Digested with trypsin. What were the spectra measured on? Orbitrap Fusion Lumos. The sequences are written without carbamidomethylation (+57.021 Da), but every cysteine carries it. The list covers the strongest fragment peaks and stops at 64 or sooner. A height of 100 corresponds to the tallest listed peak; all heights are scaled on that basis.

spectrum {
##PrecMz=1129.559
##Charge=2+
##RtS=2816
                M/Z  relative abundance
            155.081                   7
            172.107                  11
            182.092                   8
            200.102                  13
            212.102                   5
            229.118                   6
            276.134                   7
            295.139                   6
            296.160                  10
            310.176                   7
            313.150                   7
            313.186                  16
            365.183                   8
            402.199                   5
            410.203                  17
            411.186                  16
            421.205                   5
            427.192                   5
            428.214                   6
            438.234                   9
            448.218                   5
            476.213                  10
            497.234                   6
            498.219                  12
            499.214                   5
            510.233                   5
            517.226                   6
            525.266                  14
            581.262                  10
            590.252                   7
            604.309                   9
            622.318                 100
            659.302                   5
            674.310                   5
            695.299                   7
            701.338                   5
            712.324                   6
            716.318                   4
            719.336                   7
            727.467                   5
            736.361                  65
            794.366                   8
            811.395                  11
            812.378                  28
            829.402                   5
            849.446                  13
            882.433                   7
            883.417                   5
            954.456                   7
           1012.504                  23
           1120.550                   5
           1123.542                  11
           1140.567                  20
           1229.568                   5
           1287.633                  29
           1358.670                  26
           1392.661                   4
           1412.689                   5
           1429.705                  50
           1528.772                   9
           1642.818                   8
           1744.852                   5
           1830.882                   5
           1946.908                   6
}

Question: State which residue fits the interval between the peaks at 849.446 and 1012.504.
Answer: Here the gap is 163.058, a match for tyrosine (Y) with its residue mass of 163.063.

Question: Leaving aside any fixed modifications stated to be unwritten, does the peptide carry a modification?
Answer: No reportable modification.

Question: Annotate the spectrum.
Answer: 172.107 = a2 | 182.092 = b2-H2O | 200.102 = b2 | 212.102 = int. NP | 229.118 = int. LD | 276.134 = int. FQ | 295.139 = int. PSQ-H2O | 296.160 = b3-NH3 | 310.176 = y2 | 313.150 = int. PSQ | 313.186 = b3 | 402.199 = int. STNV | 410.203 = b4-H2O | 411.186 = b4-NH3 | 421.205 = y3-NH3 | 427.192 = int. NPSQ | 428.214 = b4 | 438.234 = y3 | 476.213 = int. PSQY | 497.234 = b5-H2O | 498.219 = b5-NH3 | 510.233 = int. AFQY | 525.266 = y4 | 604.309 = y5-H2O | 622.318 = y5 | 712.324 = b7-H2O | 719.336 = y6-NH3 | 736.361 = y6 | 811.395 = b8-H2O | 812.378 = b8-NH3 | 829.402 = b8 | 849.446 = y7 | 882.433 = b9-H2O | 883.417 = b9-NH3 | 954.456 = b10-NH3 | 1012.504 = y8 | 1120.550 = p-H2O^2+ | 1123.542 = y9-NH3 | 1140.567 = y9 | 1229.568 = b12-NH3 | 1287.633 = y10 | 1358.670 = y11 | 1412.689 = y12-NH3 | 1429.705 = y12 | 1528.772 = y13 | 1642.818 = y14 | 1830.882 = y16

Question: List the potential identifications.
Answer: {"QALDSTNVAAFQYINPSQYK": "very strong"}

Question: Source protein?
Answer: Collagenase-like protease (CTI16_05210, A0AAJ3RIL2), residues 531 to 550.

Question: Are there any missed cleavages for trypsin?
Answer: Zero.

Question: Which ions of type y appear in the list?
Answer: y2, y3, y4, y5, y6, y7, y8, y9, y10, y11, y12, y13, y14 and y16.